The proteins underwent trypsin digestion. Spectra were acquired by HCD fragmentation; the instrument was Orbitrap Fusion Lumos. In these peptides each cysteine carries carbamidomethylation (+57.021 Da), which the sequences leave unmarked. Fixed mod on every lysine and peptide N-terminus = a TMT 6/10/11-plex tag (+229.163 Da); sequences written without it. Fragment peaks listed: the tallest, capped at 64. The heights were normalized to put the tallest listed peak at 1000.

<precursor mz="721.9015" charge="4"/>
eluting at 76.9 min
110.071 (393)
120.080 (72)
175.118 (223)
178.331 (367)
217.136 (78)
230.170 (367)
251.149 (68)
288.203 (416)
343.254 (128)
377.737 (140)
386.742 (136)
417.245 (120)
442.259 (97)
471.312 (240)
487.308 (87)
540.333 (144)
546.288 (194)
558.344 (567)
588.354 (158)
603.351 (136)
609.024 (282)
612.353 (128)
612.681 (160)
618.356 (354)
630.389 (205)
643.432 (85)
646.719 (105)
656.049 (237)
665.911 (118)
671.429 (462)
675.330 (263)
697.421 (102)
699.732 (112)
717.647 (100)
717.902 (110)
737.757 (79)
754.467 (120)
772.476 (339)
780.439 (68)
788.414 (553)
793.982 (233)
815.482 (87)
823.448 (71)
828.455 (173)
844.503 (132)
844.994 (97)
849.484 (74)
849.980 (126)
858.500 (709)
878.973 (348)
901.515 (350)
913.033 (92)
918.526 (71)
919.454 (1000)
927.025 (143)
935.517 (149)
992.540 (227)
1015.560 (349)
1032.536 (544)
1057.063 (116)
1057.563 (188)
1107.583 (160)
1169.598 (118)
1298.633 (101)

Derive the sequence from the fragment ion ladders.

Precursor: m/z 721.9015; charge: 4+; neutral mass: 2883.577 Da.

The y series goes from the C-terminus, and its starting value is water plus a proton (19.018):
y1 175.118: +156.100 = R
y2 288.203: +113.085 = L/I
y3 417.245: +129.042 = E
y4 546.288: +129.043 = E
y5 675.330: +129.042 = E
y6 788.414: +113.084 = L/I
y7 919.454: +131.040 = M
y8 1032.536: +113.082 = L/I
y9 1169.598: +137.062 = H
y10 1298.633: +129.035 = E
From the end of the y ladder to the whole peptide (MH+): 1585.95 = a gap, left open

b ladder (N-terminus first), start = proton (1.007):
b1 343.254: +342.247 = L/I with the terminal +229.16
b2 471.312: +128.058 = Q
b3 558.344: +87.032 = S
b4 671.429: +113.085 = L/I
b5 772.476: +101.047 = T
b6 901.515: +129.039 = E
b7 1015.560: +114.045 = N

Across the two ladders, b 1015.560 to the complement of y 1298.633: 571.40 = a gap, left open

Partial sequence: LQSLTEN<571.40>EHLMLEEELR. Any L could be I.

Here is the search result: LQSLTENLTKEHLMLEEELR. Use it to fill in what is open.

LTK(tmt) weighs 571.390, for the gap of 571.40.
Total: 2883.578 Da calculated, 2883.577 Da from the precursor.

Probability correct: 99%
Peak identities: {"175.118": "y1+ +R", "288.203": "y2+ +L", "417.245": "y3+ +E", "546.288": "y4+ +E", "675.330": "y5+ +E", "788.414": "y6+ +L", "919.454": "y7+ +M", "1032.536": "y8+ +L", "1169.598": "y9+ +H", "1298.633": "y10+ +E", "828.455": "y11++ +K", "878.973": "y12++ +T", "935.517": "y13++ +L", "992.540": "y14++ +N", "1057.063": "y15++ +E", "1107.583": "y16++ +T", "343.254": "b1+ +L", "471.312": "b2+ +Q", "558.344": "b3+ +S", "671.429": "b4+ +L", "772.476": "b5+ +T", "901.515": "b6+ +E", "1015.560": "b7+ +N", "793.982": "b10++ +LTK", "858.500": "b11++ +E", "927.025": "b12++ +H", "618.356": "b12+++", "656.049": "b13+++ +L", "699.732": "b14+++ +M", "780.439": "b16+++ +LE", "823.448": "b17+++ +E", "540.333": "b3-H2O+", "754.467": "b5-H2O+", "849.980": "b11-NH3++", "643.432": "a4+", "717.647": "parent-NH3++++", "251.149": "int HL", "487.308": "int KE", "588.354": "int TKE", "110.071": "immonium H", "230.170": "intact tag", "717.902": "parent-NH3++++ isotope", "1057.563": "y15++ isotope"}